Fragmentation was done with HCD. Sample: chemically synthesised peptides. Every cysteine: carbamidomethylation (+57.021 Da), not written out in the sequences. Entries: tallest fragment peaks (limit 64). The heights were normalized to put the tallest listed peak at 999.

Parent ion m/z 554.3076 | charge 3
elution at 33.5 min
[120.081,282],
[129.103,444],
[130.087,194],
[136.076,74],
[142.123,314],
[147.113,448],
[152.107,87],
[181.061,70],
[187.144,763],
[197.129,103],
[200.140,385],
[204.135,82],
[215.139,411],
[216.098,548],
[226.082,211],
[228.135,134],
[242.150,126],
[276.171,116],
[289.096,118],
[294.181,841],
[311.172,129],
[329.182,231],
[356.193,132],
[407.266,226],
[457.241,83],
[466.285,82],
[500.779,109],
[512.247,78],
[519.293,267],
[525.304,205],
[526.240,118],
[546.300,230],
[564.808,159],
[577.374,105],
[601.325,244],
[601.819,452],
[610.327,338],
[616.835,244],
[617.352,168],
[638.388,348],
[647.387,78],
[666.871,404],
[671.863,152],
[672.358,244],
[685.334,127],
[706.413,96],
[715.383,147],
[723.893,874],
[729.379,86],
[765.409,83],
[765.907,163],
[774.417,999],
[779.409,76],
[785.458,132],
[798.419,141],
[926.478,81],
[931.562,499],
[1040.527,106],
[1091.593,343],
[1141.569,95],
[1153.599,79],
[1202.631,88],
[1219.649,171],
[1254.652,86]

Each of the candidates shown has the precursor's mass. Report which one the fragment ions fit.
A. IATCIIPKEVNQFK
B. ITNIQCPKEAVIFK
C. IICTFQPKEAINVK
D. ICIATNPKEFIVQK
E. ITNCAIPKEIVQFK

(B)

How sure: very strong
Fragment ions: 774.417 is y13²⁺; 723.893 is y12²⁺; 294.181 is y2; 187.144 is a2; 216.098 is int. TN; 931.562 is y8; 601.819 is y10-NH3²⁺; 147.113 is y1; 129.103 is y1-H2O; 215.139 is b2; 666.871 is y11²⁺; 200.140 is int. NI-CO; 638.388 is int. PKEAVI; 1091.593 is y9; 610.327 is y10²⁺; 120.081 is imm(F); 601.325 is y10-H2O²⁺; 329.182 is b3; 546.300 is y9²⁺; 407.266 is y3; 525.304 is int. PKEAV; 130.087 is y1-NH3; 1219.649 is y10; 765.907 is y13-NH3²⁺; 715.383 is y12-NH3²⁺; 228.135 is int. NI; 356.193 is int. NIQ; 311.172 is b3-H2O; 242.150 is int. IQ; 289.096 is int. QC; 276.171 is y2-H2O; 577.374 is y5; 197.129 is b2-H2O; 706.413 is y6; 1202.631 is y10-NH3; 1254.652 is b11; 457.241 is int. TNIQ; 765.409 is y13-H2O²⁺; 466.285 is y8²⁺; 204.135 is y3²⁺